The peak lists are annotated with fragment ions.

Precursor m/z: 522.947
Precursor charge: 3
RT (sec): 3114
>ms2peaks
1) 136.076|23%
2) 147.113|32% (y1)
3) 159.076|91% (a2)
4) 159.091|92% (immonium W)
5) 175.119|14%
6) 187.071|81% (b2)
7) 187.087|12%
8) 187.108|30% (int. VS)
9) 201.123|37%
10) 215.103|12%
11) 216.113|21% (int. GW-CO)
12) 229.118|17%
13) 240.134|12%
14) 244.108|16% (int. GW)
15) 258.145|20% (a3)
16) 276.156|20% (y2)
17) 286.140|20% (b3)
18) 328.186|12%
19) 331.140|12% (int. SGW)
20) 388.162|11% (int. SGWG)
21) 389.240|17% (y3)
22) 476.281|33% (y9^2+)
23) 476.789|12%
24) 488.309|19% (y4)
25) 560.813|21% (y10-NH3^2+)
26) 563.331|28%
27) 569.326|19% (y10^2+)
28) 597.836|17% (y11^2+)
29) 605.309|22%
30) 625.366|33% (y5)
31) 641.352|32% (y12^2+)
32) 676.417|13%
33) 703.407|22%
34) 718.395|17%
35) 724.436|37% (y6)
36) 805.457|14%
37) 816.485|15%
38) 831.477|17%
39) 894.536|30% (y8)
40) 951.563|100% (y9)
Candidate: DAVSGWGGIVHVIEK
Confidence: secure
Monoisotopic mass: 1565.8202 Da
Matched intensity: 73%
Backbone bonds with an ion: 12 of 14
Neutral mass: 1565.819 Da

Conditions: The sample was digested using trypsin. What were the spectra measured on? Orbitrap Fusion Lumos.